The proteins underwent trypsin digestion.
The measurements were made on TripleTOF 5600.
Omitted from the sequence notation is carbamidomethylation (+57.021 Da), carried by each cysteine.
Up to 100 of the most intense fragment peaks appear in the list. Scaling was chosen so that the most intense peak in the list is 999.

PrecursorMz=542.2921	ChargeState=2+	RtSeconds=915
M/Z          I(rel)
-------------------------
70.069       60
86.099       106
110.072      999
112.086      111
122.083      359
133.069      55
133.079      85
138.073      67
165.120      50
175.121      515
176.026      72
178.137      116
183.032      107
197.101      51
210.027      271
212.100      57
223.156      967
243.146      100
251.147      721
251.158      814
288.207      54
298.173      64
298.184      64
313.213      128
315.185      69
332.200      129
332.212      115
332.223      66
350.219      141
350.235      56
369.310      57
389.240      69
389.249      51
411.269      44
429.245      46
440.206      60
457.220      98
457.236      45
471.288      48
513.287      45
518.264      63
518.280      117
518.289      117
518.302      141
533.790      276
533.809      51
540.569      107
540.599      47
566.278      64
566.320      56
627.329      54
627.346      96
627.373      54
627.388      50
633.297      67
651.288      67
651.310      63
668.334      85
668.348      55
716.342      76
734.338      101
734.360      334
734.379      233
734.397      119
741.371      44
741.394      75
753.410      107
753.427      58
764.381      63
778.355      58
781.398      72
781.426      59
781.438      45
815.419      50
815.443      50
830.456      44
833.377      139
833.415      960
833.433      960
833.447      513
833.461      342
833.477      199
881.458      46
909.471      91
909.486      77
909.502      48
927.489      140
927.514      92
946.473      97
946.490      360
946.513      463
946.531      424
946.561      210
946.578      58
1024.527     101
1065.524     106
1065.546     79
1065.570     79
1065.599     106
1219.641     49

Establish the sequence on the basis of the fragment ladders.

The neutral mass is 1082.570 Da for the 2+ precursor at m/z 542.2921.

y ladder, read from the C-terminal end, beginning with water plus a proton (19.018):
y1 175.121: +156.103 = R
y2 288.207: +113.086 = L/I
y3 389.249: +101.042 = T
y4 518.289: +129.040 = E
y6 734.360: +216.071 = a gap that fits D + T, or E + S (order open)
y7 833.433: +99.073 = V
y8 946.513: +113.080 = L/I
Last y ion to MH+: 137.06 = H

b ladder (N-terminus first), start = proton (1.007):
b2 251.147: +250.140 = a gap that fits H + L/I (order open)
b3 350.219: +99.072 = V
b 909.471: +559.252 = a gap (residues unknown)
The whole peptide (MH+ - H2O) lies 156.10 above the last b ion, matching R

Sequence with mass gaps: HLV[gap 216.071]ETLR. L stands for leucine or isoleucine, which have the same mass.

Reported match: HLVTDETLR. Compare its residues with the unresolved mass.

216.071 = TD (calculated 216.075)
Whole peptide: calculated 1082.572 Da, measured 1082.570.

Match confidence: 0.99
Matched peaks:
86.099 → Imm-L/I
110.072 → Imm-H
112.086 → Imm-R-NH3
175.121 → y1
223.156 → a2
251.147 → b2
288.207 → y2
332.212 → b3-H2O
350.219 → b3
389.249 → y3
518.289 → y4
533.790 → p-NH3²⁺
734.360 → y6
815.419 → y7-H2O
833.433 → y7
909.471 → b8
946.513 → y8